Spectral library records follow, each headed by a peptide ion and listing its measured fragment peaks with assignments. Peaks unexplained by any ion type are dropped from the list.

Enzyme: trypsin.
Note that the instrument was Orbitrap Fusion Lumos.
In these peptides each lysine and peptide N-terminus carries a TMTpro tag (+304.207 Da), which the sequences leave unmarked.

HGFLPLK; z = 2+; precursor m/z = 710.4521
(211.144, 26) "internal LP"
(305.214, 251) "whole tag"
(414.278, 189) "a1"
(442.273, 291) "b1"
(451.320, 356) "y1"
(499.294, 176) "b2"
(564.404, 39) "y2"
(618.367, 183) "a3"
(646.363, 531) "b3"
(661.456, 999) "y3"
(731.453, 193) "a4"
(759.446, 620) "b4"
(774.540, 199) "y4"
(856.501, 27) "b5"
(921.604, 57) "y5"
(941.591, 34) "a6"
(969.583, 98) "b6"
(978.629, 195) "y6"
Estimated confidence: 99%

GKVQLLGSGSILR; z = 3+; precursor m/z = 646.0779
(175.118, 587) "y1"
(271.176, 241) "y2-NH3"
(288.203, 110) "y2"
(305.213, 172) "whole tag"
(362.236, 122) "b1"
(397.772, 268) "b2^2"
(447.307, 335) "b3^2"
(511.336, 999) "b4^2"
(545.338, 130) "y5"
(567.877, 764) "b5^2"
(624.420, 479) "b6^2"
(640.073, 211) "precursor-H2O^3"
(640.403, 377) "precursor-NH3^3"
(652.932, 254) "b7^2"
(689.392, 887) "y7"
(696.444, 191) "b8^2"
(724.958, 258) "b9^2"
(759.468, 377) "b10-H2O^2"
(768.472, 645) "b10^2"
(787.997, 125) "y12^2"
(802.477, 673) "y8"
(915.558, 450) "y9"
(1026.601, 67) "y10-NH3"
(1043.618, 610) "y10"
(1142.686, 356) "y11"
Estimated confidence: 99%

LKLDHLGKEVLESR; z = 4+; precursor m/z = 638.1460
(262.150, 798) "y2"
(305.214, 133) "whole tag"
(390.303, 57) "a1"
(391.193, 84) "y3"
(418.298, 181) "b1"
(425.804, 92) "b2^2"
(482.345, 107) "b3^2"
(504.276, 99) "y4"
(539.859, 999) "b4^2"
(603.342, 182) "y5"
(608.389, 321) "b5^2"
(611.360, 185) "y8^2"
(633.889, 235) "precursor-NH3^4"
(667.901, 211) "y9^2"
(736.431, 986) "y10^2"
(1221.707, 157) "y8"
(1334.794, 59) "y9"
(1471.853, 118) "y10"
Estimated confidence: 99%

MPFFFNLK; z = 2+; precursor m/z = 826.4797
(245.128, 87) "internal PF"
(305.213, 158) "whole tag"
(392.197, 87) "internal PFF"
(408.259, 366) "a1"
(436.255, 999) "b1"
(451.320, 368) "y1"
(533.310, 36) "b2"
(564.404, 180) "y2"
(652.381, 69) "a3"
(653.308, 68) "internal PFFFN"
(661.419, 31) "y3-NH3"
(678.445, 223) "y3"
(680.375, 126) "b3"
(766.390, 72) "internal PFFFNL"
(972.586, 114) "y5"
(974.511, 82) "b5"
(1088.554, 127) "b6"
(1119.654, 51) "y6"
(1201.637, 70) "b7"
(1216.705, 554) "y7"
Estimated confidence: 99%

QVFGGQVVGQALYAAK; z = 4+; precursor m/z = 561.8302
(120.080, 344) "Imm-F"
(136.075, 555) "Imm-Y"
(186.087, 146) "internal GQ"
(235.107, 112) "internal YA"
(243.108, 146) "internal GGQ"
(257.123, 212) "internal GQA"
(285.155, 157) "internal GQV"
(305.215, 184) "whole tag"
(433.273, 541) "b1"
(451.319, 853) "y1"
(522.357, 736) "y2"
(532.341, 999) "b2"
(593.394, 639) "y3"
(679.412, 465) "b3"
(736.429, 210) "b4"
(756.458, 287) "y4"
(793.455, 230) "b5"
(921.509, 585) "b6"
(1020.576, 200) "b7"
Estimated confidence: 99%

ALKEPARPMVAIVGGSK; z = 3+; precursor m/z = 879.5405
(305.214, 330) "whole tag"
(376.252, 413) "b1"
(451.319, 333) "y1"
(489.335, 223) "b2"
(525.846, 132) "b4^2"
(538.352, 170) "y2"
(595.373, 205) "y3"
(609.887, 74) "b6^2"
(652.395, 999) "y4"
(679.427, 197) "b7-NH3^2"
(687.939, 477) "b7^2"
(751.464, 514) "y5"
(793.469, 103) "b9-NH3^2"
(793.972, 840) "y13^2"
(873.871, 416) "precursor-NH3^3"
(887.039, 280) "b11^2"
(921.643, 247) "b3"
(935.071, 136) "b12-NH3^2"
(935.582, 246) "y7"
(943.583, 363) "b12^2"
(993.116, 209) "b13^2"
(993.615, 354) "b13^2 M+1"
(1021.624, 107) "b14^2"
(1022.129, 160) "b14^2 M+1"
(1050.134, 109) "b15^2"
(1050.677, 662) "b4"
(1074.637, 152) "y15^2"
(1093.657, 86) "b16^2"
(1131.194, 136) "y16^2"
(1131.689, 288) "y16^2 M+1"
(1374.871, 108) "b7"
(1586.932, 139) "y13"
(1587.923, 230) "y13 M+1"
Estimated confidence: 99%